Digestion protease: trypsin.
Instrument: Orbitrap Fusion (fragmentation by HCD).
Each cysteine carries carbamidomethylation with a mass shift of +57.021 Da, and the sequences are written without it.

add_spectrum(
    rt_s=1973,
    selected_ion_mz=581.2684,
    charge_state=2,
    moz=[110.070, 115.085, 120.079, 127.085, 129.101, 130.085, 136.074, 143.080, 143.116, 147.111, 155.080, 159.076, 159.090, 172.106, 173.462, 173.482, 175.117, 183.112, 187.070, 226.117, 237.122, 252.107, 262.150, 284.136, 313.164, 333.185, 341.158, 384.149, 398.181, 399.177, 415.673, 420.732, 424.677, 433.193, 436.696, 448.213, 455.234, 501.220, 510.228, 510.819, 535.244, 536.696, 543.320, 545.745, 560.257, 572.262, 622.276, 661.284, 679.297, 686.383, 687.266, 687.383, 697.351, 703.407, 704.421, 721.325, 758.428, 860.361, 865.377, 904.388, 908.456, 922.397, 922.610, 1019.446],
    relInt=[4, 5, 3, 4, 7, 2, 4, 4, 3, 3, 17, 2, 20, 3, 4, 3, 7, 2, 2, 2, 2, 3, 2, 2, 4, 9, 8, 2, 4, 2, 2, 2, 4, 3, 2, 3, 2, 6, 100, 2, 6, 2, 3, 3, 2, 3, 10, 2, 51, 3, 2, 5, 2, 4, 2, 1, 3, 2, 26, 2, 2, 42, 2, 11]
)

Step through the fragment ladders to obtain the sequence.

The precursor at m/z 581.2684 with charge 2+ has a neutral mass of 1160.522 Da.

y ions, from the C-terminus, starting at water plus a proton (19.018):
y1 175.117: +156.099 = R
y2 262.150: +87.033 = S
y3 333.185: +71.035 = A
y4 448.213: +115.028 = D
y5 535.244: +87.031 = S
y6 622.276: +87.032 = S
y7 679.297: +57.021 = G
y8 865.377: +186.080 = W
y9 922.397: +57.020 = G
y10 1019.446: +97.049 = P
Delta (MH+ - last y): 142.08 = maybe A + A

These singly charged ions give only part of the sequence: (142.08 Da)PGWGSSDASR.

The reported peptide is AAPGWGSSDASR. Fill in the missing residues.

142.08 = AA (calculated 142.074)
Its calculated mass is 1160.521 Da, and the precursor gives 1160.522.

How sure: 99%
Assignments: a2 (115.085) | internal-PG-CO (127.085) | b2 (143.080) | internal-PG (155.080) | internal-AS (159.076) | immonium W (159.090) | y1 (175.117) | internal-DA (187.070) | internal-APG (226.117) | y2 (262.150) | y3 (333.185) | internal-PGW (341.158) | internal-PGWG (398.181) | y8-NH3++ (424.677) | y8++ (433.193) | y4 (448.213) | y10-H2O++ (501.220) | y10++ (510.228) | y5 (535.244) | y11++ (545.745) | p-H2O++ (572.262) | y6 (622.276) | y7-H2O (661.284) | y7 (679.297) | y8 (865.377) | y9-H2O (904.388) | y9 (922.397) | y10 (1019.446)